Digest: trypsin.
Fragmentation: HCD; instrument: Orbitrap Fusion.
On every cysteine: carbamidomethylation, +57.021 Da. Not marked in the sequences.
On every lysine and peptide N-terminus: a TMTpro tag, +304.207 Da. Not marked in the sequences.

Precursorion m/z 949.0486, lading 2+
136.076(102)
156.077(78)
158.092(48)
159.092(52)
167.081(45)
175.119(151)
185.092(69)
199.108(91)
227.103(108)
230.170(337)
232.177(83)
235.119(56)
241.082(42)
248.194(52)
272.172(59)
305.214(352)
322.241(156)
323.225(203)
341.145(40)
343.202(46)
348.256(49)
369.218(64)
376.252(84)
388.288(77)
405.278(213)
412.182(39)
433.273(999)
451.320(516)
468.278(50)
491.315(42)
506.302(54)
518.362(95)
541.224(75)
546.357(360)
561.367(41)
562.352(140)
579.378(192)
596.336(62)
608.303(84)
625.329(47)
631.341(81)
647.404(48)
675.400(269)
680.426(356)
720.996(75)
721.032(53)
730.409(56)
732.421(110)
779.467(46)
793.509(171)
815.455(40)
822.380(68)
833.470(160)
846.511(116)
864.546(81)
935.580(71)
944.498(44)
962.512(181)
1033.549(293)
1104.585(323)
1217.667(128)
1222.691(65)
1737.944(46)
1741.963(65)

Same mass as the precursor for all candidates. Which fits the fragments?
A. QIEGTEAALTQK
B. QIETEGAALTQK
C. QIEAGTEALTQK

A; QIEGTEAALTQK. For the b and y ions, the match counts are 16 for A, 14 for B and 12 for C.

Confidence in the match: very high, 99%
Ion assignments:
mz,ion
451.320,y1
579.378,y2
680.426,y3
793.509,y4
864.546,y5
935.580,y6
1222.691,y9
433.273,b1
546.357,b2
675.400,b3
732.421,b4
833.470,b5
962.512,b6
1033.549,b7
1104.585,b8
1217.667,b9
561.367,y2-H2O
562.352,y2-NH3
815.455,b5-H2O
944.498,b6-H2O
405.278,a1
518.362,a2
647.404,a3
305.214,tag ion